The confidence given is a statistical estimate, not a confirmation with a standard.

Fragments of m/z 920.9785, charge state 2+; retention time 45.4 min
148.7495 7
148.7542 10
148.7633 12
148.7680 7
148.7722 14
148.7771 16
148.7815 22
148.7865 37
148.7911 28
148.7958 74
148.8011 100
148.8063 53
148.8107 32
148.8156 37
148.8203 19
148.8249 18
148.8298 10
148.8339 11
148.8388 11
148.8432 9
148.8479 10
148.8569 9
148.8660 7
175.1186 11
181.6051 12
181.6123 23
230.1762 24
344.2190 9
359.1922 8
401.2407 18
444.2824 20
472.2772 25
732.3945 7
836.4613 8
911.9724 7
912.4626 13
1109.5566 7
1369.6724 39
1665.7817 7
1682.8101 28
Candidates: {"(+229.16)-NGAPYGSESLFNSLR": "80%"}
Neutral mass: 1839.942 Da
Ions assigned:
175.1186 → y1
344.2190 → b1
401.2407 → b2
444.2824 → a3
472.2772 → b3
732.3945 → b5
836.4613 → y7
911.9724 → precursor-H2O 2+
912.4626 → precursor-NH3 2+
1109.5566 → y10
1369.6724 → y12

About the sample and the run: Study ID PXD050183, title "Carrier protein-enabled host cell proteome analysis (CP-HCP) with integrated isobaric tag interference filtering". In terms of species, the sample is from Escherichia coli. Sample conditions: strain: DH5-alpha; material: cell lysate digest; medium: LB broth. Enzyme: trypsin. Spectra were acquired by HCD fragmentation; the instrument was Orbitrap Fusion.